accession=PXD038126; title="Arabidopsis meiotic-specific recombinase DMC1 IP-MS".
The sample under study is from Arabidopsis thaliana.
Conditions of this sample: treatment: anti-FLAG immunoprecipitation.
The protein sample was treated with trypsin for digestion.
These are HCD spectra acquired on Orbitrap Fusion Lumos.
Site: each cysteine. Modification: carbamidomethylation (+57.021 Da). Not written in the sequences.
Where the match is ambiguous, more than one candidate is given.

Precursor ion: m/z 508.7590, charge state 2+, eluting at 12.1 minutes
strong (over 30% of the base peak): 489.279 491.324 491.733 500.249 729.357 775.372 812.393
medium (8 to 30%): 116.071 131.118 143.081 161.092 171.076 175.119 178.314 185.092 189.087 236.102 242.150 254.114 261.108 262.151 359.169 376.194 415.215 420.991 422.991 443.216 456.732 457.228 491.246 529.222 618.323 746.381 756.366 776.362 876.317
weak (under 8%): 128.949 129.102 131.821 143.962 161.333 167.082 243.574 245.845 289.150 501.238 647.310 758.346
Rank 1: LQQQQESR
Assignment confidence: 95%
Other contenders: none found
Mods: none; Molecular formula: C40H69N15O16; Precursor mass error: -1.2 ppm; Bonds covered: 4 of 7; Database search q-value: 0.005; Measured neutral mass: 1015.503 Da; Residues whose order the peaks leave open: L1-Q2, Q4-E6
Assigned peaks: 175.12: y1, 242.15: b2, 262.15: y2, 443.22: y7-H2O++, 500.25: p-NH3++, 501.24: y4-H2O, 647.31: y5, 758.35: y6-NH3, 775.37: y6